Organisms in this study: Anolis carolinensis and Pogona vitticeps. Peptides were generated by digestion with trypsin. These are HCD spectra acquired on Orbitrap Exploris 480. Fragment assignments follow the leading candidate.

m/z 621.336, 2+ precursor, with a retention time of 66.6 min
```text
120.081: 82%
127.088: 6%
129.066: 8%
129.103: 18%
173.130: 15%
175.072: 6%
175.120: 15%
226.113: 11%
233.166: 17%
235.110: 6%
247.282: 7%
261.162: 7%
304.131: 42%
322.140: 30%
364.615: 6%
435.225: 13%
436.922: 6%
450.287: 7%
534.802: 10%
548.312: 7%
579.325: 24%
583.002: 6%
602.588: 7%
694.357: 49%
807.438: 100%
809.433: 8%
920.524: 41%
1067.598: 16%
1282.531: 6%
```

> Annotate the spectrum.
y1	175.120
y3	450.287
y4	579.325
y5	694.357
y6	807.438
y7	920.524
y8	1067.598
b2	175.072
b3	322.140
b4	435.225
b5	548.312
b3-H2O	304.131
int. FI-CO	233.166
int. SF	235.110
int. FI	261.162
imm(F)	120.081

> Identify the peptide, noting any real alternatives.
SSFILDEFKR
Confidence in the match: 99%

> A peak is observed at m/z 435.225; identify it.
m/z 435.225 is identified as b4, representing the first 4 residues (SSFI), charge 1+.